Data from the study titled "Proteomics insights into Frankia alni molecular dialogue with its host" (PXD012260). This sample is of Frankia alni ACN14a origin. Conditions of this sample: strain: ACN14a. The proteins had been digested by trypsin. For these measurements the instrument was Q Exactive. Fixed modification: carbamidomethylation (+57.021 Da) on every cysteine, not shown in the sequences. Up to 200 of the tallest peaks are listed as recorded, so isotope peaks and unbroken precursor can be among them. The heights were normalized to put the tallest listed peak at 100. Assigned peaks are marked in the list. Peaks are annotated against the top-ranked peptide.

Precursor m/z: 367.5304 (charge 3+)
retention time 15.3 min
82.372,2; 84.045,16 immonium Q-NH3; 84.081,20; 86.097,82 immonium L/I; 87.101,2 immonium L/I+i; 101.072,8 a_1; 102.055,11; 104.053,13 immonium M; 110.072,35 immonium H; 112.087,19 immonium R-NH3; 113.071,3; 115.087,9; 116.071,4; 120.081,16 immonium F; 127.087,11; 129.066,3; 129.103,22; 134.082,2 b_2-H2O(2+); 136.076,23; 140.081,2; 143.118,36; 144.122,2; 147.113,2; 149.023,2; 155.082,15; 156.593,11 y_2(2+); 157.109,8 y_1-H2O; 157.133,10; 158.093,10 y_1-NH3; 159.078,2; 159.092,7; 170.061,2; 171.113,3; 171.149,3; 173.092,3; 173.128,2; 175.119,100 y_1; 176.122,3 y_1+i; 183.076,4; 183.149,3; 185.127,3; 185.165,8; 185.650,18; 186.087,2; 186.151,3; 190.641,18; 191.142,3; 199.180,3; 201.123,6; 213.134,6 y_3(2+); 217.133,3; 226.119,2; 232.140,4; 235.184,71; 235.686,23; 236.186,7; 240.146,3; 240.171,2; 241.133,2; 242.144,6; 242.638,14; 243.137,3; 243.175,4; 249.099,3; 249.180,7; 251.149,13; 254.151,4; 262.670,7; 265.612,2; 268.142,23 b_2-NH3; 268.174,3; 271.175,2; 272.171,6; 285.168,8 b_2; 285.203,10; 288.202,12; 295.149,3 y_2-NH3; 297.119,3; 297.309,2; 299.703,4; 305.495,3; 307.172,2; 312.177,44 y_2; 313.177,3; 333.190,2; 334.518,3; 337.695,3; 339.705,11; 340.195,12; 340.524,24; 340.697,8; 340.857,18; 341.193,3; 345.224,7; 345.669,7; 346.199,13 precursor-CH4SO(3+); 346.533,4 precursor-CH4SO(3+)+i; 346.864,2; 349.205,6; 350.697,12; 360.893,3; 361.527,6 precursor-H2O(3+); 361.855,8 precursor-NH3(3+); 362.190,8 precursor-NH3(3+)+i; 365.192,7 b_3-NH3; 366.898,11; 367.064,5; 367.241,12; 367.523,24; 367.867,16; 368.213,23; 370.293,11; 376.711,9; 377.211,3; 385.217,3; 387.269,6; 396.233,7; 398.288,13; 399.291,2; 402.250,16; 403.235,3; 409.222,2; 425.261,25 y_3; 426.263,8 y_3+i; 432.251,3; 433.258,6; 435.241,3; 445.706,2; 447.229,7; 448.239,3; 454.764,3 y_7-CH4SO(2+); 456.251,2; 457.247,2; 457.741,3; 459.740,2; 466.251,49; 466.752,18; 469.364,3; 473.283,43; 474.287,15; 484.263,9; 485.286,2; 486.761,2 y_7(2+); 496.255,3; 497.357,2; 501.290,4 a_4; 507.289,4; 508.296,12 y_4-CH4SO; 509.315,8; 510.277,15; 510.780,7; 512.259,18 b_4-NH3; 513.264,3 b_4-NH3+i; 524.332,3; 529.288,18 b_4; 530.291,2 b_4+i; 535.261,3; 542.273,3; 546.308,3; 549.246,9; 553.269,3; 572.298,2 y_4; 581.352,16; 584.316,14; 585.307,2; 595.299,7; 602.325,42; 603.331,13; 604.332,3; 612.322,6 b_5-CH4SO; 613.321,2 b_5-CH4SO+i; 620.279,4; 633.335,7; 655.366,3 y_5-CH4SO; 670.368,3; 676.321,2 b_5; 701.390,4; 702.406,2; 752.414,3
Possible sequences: {"QRPFM[Oxidation]IHR": 0.99}
Mods: oxidation on M5
Elemental formula: C48H77N17O11S
Theoretical neutral mass: 1099.5709 Da
Matched intensity: 33%
Bonds covered: 6 of 7
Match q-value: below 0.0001
From protein: Threonine--tRNA ligase (thrS, Q0RFD7)
Position in protein: 559-566
Species: Frankia alni
Neutral mass: 1099.569 Da
Probably co-isolated: RKLVEANLR, charge 3, m/z 366.90; its peaks: b_2 285.203 | y_2 288.202 | b_3 398.288 | y_4 473.283 | b_4 497.357 | y_5 602.325 | y_6 701.390